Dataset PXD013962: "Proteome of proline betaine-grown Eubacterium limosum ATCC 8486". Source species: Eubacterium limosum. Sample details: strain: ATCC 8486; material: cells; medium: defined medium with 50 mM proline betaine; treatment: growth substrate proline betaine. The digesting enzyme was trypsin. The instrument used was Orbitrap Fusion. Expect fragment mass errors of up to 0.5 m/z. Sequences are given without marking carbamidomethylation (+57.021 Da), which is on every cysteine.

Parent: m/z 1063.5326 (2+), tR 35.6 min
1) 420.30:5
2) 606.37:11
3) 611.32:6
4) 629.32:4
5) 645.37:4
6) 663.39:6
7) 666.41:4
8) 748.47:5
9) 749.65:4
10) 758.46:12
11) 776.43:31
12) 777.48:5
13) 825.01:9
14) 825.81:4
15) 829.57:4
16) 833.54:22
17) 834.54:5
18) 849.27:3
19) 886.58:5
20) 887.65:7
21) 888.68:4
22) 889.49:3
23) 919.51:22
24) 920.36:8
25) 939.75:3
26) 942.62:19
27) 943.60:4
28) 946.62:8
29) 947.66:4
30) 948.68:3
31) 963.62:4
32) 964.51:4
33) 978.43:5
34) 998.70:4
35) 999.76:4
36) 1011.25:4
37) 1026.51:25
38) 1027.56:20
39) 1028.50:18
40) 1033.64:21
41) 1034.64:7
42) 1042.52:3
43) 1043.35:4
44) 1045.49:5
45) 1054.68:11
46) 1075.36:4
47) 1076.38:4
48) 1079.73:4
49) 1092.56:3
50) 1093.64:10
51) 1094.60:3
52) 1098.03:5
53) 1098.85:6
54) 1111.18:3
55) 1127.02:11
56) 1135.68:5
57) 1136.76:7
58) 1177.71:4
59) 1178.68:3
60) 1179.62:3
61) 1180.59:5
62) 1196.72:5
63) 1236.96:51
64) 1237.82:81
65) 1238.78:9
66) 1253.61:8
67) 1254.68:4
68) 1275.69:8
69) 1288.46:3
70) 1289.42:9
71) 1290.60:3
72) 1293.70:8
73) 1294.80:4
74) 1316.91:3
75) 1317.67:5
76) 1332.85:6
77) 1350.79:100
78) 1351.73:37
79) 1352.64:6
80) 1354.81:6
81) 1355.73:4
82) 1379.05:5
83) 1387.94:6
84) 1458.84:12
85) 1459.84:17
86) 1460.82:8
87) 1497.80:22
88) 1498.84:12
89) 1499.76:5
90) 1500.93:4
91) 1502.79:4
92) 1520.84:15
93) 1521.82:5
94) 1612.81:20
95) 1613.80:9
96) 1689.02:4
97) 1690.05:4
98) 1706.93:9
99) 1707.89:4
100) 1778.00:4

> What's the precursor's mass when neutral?
First m/z − 1.00728, then × 2: 2125.051 Da.

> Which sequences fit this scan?
GLTEIDFPGYSIGGLSVGESK (near certain)

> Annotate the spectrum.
{"420.30": "y(4)", "606.37": "y(6)", "833.54": "y(9)", "946.62": "y(10)", "1033.64": "y(11)", "1196.72": "y(12)", "1253.61": "y(13)", "1350.79": "y(14)", "1497.80": "y(15)", "1612.81": "y(16)", "629.32": "b(6)", "1093.64": "b(10)", "1180.59": "b(11)", "1293.70": "b(12)", "1520.84": "b(15)", "1706.93": "b(17)", "611.32": "b(6)-H2O", "1275.69": "b(12)-H2O", "1502.79": "b(15)-H2O", "1689.02": "b(17)-H2O", "748.47": "a(7)", "758.46": "b(7)-H2O or y(8)-H2O", "776.43": "b(7) or y(8)", "1054.68": "precursor-H2O^2", "834.54": "y(9)+i", "947.66": "y(10)+i", "1034.64": "y(11)+i", "1094.60": "b(10)+i", "1254.68": "y(13)+i", "1294.80": "b(12)+i", "1351.73": "y(14)+i", "1498.84": "y(15)+i", "1521.82": "b(15)+i", "1613.80": "y(16)+i", "1690.05": "b(17)-H2O+i"}

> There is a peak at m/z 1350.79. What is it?
Ion y(14) is the peak at m/z 1350.79: the last 14 residues (PGYSIGGLSVGESK), charge 1+.

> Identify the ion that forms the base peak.
Identity of m/z 1350.79: y(14) - the last 14 residues (PGYSIGGLSVGESK), charge 1+.

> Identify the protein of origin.
Queuine tRNA-ribosyltransferase (tgt, A0AAC9W301), residues 203 to 223.